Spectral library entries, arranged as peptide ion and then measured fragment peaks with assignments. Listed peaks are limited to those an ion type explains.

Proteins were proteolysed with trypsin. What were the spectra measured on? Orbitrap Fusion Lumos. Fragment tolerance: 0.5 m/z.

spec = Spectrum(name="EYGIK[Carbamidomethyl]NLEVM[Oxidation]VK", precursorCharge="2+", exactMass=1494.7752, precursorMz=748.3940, mzs=[129.2,136.2,147.1,228.2,246.2,265.2,275.1,293.2,322.2,332.2,350.2,393.2,435.3,492.3,517.4,602.4,621.3,684.1,734.5,739.5,848.4,986.5,1004.5,1033.6,1103.5], intensities=[476,870,683,198,582,798,738,251,471,260,662,561,199,446,530,670,286,486,325,1000,679,270,317,530,208], label=["y1-H2O","imm Y","y1","y2-H2O","y2","a2","b2-H2O","b2","a3","b3-H2O","b3","y3","a4","y4","y8(2+)","y10(2+)","y5","y11(2+)","y6","parent-H2O(2+)","y7","b8-H2O","b8","y8","b9"])
Confidence: highly likely